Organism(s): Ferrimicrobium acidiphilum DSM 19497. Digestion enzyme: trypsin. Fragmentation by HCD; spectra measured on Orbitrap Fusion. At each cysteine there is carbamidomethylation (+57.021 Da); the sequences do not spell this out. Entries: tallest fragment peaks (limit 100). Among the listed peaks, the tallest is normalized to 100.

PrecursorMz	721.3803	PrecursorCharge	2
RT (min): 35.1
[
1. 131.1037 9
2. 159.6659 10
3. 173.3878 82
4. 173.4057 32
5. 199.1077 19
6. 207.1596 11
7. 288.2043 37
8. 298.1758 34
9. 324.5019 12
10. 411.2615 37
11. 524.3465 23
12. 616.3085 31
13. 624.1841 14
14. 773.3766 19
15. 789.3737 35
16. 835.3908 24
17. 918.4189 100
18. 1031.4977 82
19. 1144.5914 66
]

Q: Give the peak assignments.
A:
b2	199.1077
y2	288.2043
b3	298.1758
b4	411.2615
b5	524.3465
y7	789.3737
y8	918.4189
y9	1031.4977
y10	1144.5914

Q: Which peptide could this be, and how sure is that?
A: TPVLIEAQ(deam)EGDLR (confidence 90%)

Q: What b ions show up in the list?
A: b2, b3, b4 and b5.

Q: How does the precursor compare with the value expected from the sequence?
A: The calculated m/z equals 721.3803; accordingly, the error equals 0.0 ppm.

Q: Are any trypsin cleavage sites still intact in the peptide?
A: None were missed.

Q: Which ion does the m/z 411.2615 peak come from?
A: That's b4 at m/z 411.2615, in other words the first 4 residues (TPVL), charge 1+.